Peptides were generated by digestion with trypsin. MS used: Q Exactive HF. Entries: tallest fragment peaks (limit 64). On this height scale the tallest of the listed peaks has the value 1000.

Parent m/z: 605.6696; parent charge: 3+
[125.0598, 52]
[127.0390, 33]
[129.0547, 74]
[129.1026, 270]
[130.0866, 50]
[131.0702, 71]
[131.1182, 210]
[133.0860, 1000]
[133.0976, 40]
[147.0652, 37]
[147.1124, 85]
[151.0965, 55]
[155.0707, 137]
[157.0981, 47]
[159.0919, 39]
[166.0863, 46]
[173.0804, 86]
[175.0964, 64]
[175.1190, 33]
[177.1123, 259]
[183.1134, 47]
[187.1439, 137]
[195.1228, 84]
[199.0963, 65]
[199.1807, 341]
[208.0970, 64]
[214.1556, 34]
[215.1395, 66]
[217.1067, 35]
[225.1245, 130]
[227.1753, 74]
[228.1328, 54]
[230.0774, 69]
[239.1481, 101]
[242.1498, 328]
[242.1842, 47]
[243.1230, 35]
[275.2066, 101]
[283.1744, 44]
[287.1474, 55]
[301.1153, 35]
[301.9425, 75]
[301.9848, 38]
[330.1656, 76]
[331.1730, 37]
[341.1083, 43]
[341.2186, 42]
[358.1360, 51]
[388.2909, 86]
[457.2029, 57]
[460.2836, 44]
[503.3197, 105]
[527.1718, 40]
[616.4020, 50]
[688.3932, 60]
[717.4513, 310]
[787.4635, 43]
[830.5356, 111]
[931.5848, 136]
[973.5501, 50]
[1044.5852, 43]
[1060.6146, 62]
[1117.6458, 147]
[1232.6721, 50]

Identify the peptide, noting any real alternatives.
IQVGANDGETITIDLKK, probability 99%

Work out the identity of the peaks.
- y1-H2O, 129.1026
- y1-NH3, 130.0866
- y1, 147.1124
- a2, 214.1556
- b2-NH3, 225.1245
- int VGA, 228.1328
- b2, 242.1498
- y2, 275.2066
- int AND, 301.1153
- int TID, 330.1656
- b3, 341.2186
- int GAND, 358.1360
- y3, 388.2909
- y4, 503.3197
- y5, 616.4020
- y6, 717.4513
- y7, 830.5356
- y8, 931.5848
- y9, 1060.6146
- y10, 1117.6458
- y11, 1232.6721

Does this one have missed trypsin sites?
1 altogether: after K16.

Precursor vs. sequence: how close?
The m/z should be 605.6668 in theory, so the error is +4.6 ppm.